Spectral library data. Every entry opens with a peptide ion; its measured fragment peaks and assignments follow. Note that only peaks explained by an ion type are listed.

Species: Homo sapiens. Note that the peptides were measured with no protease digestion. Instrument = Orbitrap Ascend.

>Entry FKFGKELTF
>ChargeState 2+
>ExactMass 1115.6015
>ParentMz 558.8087
#m/z	I	annotation
120.081	69.6	imm. F
166.087	20.2	y1
249.124	8.7	y2-H2O
267.134	11.2	y2
276.171	37.2	b2
423.238	7.2	b3
676.372	28.0	y6-H2O
694.380	22.3	y6
823.437	9.3	y7-H2O
841.446	100.0	y7
850.493	9.9	b7
951.530	31.1	b8
969.547	33.1	y8
1116.608	76.2	p
Conf.: 0.99

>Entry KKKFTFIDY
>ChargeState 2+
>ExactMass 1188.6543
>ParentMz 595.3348
#m/z	I	annotation
120.081	9.2	imm. F
136.076	99.0	imm. Y
164.071	2.1	y1-H2O
182.081	17.8	y1
257.198	3.4	b2
279.098	2.6	y2-H2O
297.108	18.6	y2
385.296	1.9	b3
390.744	2.1	b6++
410.193	2.2	y3
438.772	4.9	b7-NH3++
780.478	11.8	b6
893.562	50.9	b7
991.565	9.6	b8-NH3
1008.588	62.7	b8
1061.571	12.9	y8
1189.660	100.0	p
Conf.: 0.99

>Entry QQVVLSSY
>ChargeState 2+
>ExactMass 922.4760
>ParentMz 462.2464
#m/z	I	annotation
136.076	64.6	imm. Y
182.081	100.0	y1
239.114	6.3	b2-H2O
240.098	13.3	b2-NH3
251.103	7.4	y2-H2O
257.125	6.6	b2
269.114	21.8	y2
338.183	11.8	b3-H2O
339.166	20.2	b3-NH3
356.193	6.4	b3
437.252	13.8	b4-H2O
438.235	9.2	b4-NH3
455.261	6.1	b4
550.336	4.6	b5-H2O
568.345	4.4	b5
637.367	3.4	b6-H2O
655.377	2.7	b6
Conf.: 0.99

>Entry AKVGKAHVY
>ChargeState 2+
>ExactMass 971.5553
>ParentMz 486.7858
#m/z	I	annotation
110.072	4.7	imm. H
136.076	5.1	imm. Y
182.081	2.8	y1
183.113	2.6	b2-NH3
200.140	30.5	b2
281.150	6.5	y2
281.198	5.9	b3-H2O
299.208	11.9	b3
308.172	6.1	internal-AHV
338.221	2.9	b4-H2O
387.218	3.9	y7++
387.246	2.3	b8-H2O++
394.220	5.6	internal-GKAH
418.209	7.4	y3
436.268	2.3	internal-KAHV
489.247	4.2	y4
617.342	3.8	y5
664.428	2.9	a7
674.361	38.2	y6
674.417	2.3	b7-H2O
692.421	15.8	b7
763.495	34.2	a8
773.431	100.0	y7
791.488	31.8	b8
901.526	17.8	y8
Conf.: 0.99